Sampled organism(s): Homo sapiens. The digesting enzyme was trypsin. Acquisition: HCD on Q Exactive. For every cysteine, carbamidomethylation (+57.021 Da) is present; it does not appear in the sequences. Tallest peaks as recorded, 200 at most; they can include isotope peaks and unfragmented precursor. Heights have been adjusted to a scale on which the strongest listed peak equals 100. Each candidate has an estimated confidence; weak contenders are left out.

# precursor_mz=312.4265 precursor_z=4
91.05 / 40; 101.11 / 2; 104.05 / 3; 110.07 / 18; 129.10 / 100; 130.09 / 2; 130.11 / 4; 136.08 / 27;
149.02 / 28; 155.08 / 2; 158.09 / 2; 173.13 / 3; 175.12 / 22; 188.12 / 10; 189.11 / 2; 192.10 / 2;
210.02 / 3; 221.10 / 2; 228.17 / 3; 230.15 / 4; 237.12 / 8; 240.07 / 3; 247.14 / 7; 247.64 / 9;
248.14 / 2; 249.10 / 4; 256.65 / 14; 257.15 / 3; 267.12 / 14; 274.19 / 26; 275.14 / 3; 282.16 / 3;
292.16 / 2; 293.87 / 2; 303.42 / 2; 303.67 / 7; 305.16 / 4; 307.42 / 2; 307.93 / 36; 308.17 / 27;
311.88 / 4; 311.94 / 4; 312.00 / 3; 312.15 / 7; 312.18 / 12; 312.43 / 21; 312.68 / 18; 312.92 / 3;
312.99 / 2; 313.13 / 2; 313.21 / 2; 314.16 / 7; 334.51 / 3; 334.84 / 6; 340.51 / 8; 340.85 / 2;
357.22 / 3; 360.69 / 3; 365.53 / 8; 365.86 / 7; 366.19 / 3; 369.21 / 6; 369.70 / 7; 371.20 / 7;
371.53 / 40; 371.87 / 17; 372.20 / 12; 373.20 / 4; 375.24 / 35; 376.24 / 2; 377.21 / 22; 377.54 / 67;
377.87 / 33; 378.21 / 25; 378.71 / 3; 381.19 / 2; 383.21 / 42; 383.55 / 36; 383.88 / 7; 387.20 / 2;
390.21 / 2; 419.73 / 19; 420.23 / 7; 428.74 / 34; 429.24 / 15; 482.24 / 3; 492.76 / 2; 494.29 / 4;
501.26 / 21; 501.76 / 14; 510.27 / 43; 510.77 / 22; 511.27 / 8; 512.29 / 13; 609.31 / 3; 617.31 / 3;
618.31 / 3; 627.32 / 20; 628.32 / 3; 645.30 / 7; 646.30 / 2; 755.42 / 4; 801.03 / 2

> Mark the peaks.
m/z 175.12: y1
m/z 274.19: y2
m/z 375.24: y3
m/z 188.12: y3^2+
m/z 512.29: y4
m/z 256.65: y4^2+
m/z 627.32: y5
m/z 314.16: y5^2+
m/z 755.42: y6
m/z 428.74: y7^2+
m/z 510.27: y8^2+
m/z 340.51: y8^3+
m/z 383.21: y9^3+
m/z 228.17: b2
m/z 158.09: y1-17
m/z 357.22: y3-18
m/z 494.29: y4-18
m/z 247.64: y4-18^2+
m/z 609.31: y5-18
m/z 305.16: y5-18^2+
m/z 369.21: y6-18^2+
m/z 369.70: y6-17^2+
m/z 419.73: y7-18^2+
m/z 501.26: y8-18^2+
m/z 307.93: precursor-18^4+
m/z 308.17: precursor-17^4+
m/z 312.43: precursor^4+
m/z 230.15: internal-TK
m/z 292.16: internal-KY
m/z 381.19: internal-KDH
m/z 482.24: internal-TKDH
m/z 101.11: Imm-K
m/z 110.07: Imm-H
m/z 136.08: Imm-Y
m/z 257.15: y4^2+ 13C
m/z 312.68: precursor^4+ 13C
m/z 340.85: y8^3+ 13C
m/z 376.24: y3 13C
m/z 383.55: y9^3+ 13C
m/z 383.88: y9^3+ 13C2
m/z 420.23: y7-18^2+ 13C
m/z 429.24: y7^2+ 13C
m/z 501.76: y8-18^2+ 13C
m/z 510.77: y8^2+ 13C
m/z 511.27: y8^2+ 13C2

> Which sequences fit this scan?
VKYTKDHTVR - 99%